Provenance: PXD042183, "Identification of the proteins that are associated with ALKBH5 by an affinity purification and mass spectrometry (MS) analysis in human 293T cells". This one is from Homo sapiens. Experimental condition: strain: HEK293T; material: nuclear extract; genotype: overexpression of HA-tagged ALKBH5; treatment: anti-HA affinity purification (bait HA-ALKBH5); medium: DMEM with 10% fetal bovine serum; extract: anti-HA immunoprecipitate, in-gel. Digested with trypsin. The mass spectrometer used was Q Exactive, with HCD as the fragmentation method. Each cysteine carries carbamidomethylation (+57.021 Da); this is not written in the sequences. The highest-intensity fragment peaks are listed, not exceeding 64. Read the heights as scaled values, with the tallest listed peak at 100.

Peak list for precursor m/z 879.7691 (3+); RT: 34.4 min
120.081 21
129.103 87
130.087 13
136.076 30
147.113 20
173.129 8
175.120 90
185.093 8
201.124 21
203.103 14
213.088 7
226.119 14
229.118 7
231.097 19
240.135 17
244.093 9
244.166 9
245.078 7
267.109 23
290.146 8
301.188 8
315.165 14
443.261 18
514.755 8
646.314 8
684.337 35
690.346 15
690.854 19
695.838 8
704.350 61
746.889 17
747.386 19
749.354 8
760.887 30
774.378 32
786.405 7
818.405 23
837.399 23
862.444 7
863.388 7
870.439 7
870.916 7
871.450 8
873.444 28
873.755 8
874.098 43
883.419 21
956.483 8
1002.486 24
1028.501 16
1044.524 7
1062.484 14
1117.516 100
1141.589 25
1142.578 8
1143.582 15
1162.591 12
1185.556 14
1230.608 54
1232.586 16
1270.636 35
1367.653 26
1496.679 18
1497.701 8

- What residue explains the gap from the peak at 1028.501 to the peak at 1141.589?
  A residue mass of 113.084, that of leucine or isoleucine (L/I), matches the observed gap of 113.088.

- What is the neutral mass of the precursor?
  With 1.00728 as the proton mass, (m/z − 1.00728) × 3 = 2636.285 Da.

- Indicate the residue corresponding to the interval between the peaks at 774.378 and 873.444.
  Observed difference: 99.066. Matching residue: valine (V). Residue mass: 99.068.

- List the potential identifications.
  #1 KGEKEQQEAIEHIDEVQNEIDR, firm

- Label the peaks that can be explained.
  175.12: y1; 201.12: internal-ID-CO; 229.12: internal-ID; 244.09: internal-NE; 245.08: internal-DE; 267.11: internal-EH; 290.15: y2; 315.17: b3; 443.26: b4; 514.76: b9++; 646.31: y5; 684.34: y11++; 695.84: b12-NH3++; 704.35: b12++; 760.89: b13++; 774.38: y6; 818.41: b14++; 873.44: y7; 873.76: precursor-H2O+++; 874.10: precursor-NH3+++; 1002.49: y8; 1028.50: b9; 1117.52: y9; 1141.59: b10; 1230.61: y10; 1270.64: b11; 1367.65: y11; 1496.68: y12

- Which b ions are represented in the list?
  b3, b4, b9, b10, b11, b12, b13 and b14.

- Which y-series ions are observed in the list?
  y1, y2, y5, y6, y7, y8, y9, y10, y11 and y12.

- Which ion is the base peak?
  That's y9 at m/z 1117.516, in other words the last 9 residues (DEVQNEIDR), charge 1+.

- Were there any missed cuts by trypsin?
  Cleavage was missed after K1 and K4, for a total of 2.